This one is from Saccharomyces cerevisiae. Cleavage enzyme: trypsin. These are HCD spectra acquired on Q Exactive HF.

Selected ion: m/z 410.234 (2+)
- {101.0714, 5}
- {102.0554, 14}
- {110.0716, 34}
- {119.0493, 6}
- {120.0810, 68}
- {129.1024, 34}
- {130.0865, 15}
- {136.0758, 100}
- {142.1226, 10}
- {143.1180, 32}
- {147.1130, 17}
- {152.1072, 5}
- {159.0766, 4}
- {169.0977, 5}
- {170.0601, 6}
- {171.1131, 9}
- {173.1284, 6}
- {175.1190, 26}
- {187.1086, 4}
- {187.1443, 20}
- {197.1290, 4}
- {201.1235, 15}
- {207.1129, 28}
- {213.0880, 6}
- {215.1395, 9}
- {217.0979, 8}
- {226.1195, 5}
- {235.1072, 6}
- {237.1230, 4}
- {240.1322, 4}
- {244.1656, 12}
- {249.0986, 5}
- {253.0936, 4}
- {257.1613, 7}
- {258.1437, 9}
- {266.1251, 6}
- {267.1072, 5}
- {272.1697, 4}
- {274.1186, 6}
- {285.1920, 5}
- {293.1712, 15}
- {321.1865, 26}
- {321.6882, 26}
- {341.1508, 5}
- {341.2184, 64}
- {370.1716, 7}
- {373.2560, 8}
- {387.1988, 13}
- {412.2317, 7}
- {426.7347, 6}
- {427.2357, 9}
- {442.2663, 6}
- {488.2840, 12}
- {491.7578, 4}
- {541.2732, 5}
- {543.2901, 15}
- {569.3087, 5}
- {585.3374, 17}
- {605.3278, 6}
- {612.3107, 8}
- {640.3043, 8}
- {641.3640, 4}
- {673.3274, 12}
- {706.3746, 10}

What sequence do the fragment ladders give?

Precursor at m/z 410.234 and 2+, hence neutral mass 818.453 Da.

y series, reading in from the C-terminus, initial value water plus a proton (19.018):
y1 147.1130: +128.0952 = K
y2 244.1656: +97.0526 = P
y3 341.2184: +97.0528 = P
y4 442.2663: +101.0479 = T
y5 605.3278: +163.0615 = Y
y6 706.3746: +101.0468 = T
Difference between MH+ and the last y ion: 113.09 = L/I

So the match is LTYTPPK, and its mass works out to 818.454 Da. Note that the steps do not separate L from I.

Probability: 0.99
Fragment assignments: Y immonium 136.0758; y3 341.2184; y1-H2O 129.1024; a2 187.1443; y1 147.1130; y1-NH3 130.0865; y2 244.1656; y6 706.3746; b2 215.1395; y5 605.3278; y4 442.2663; b2-H2O 197.1290